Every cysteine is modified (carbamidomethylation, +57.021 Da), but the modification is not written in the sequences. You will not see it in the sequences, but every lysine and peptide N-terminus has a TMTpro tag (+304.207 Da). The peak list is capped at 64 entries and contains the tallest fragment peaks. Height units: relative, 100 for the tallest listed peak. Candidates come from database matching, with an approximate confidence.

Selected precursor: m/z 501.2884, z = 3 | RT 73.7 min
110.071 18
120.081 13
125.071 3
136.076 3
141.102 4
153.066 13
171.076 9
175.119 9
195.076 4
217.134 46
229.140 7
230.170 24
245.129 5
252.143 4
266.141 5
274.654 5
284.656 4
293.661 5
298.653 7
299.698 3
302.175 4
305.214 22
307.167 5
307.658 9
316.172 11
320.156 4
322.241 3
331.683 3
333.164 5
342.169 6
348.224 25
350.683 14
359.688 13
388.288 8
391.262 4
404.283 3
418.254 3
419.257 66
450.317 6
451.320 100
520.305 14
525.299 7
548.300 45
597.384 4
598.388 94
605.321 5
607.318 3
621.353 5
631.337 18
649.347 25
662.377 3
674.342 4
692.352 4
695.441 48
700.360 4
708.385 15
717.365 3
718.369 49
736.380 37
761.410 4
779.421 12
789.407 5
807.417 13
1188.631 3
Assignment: NETSAPFK - 99%
Modified residues: only the fixed ones; Chemical formula: C55[13C]14H110N12[15N]4O20; Monoisotopic mass: 1500.8433 Da; Precursor error: +0.0 ppm; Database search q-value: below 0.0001; Protein: Bifunctional glutamate/proline--tRNA ligase (EPRS1, P07814); Position in protein: 726-733; Species: Homo sapiens; Precursor neutral mass: 1500.843 Da
Annotated peaks:
y1	451.320
y2	598.388
b1	419.257
b4-H2O	718.369
y3	695.441
int. PF-CO	217.134
b2	548.300
b4	736.380
y3²⁺	348.224
b3	649.347
whole tag	305.214
b3-H2O	631.337
a4	708.385
a2	520.305
immonium F	120.081
b5	807.417
a5	779.421
int. PF	245.129
a3	621.353
b5-H2O	789.407
a1	391.262
y5-H2O²⁺	418.254
y2²⁺	299.698

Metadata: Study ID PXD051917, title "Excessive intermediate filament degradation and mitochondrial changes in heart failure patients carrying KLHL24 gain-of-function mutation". The biological source of the sample is Homo sapiens. The peptides come from proteins digested with trypsin. MS2 spectra: HCD, acquired on Orbitrap Exploris 480.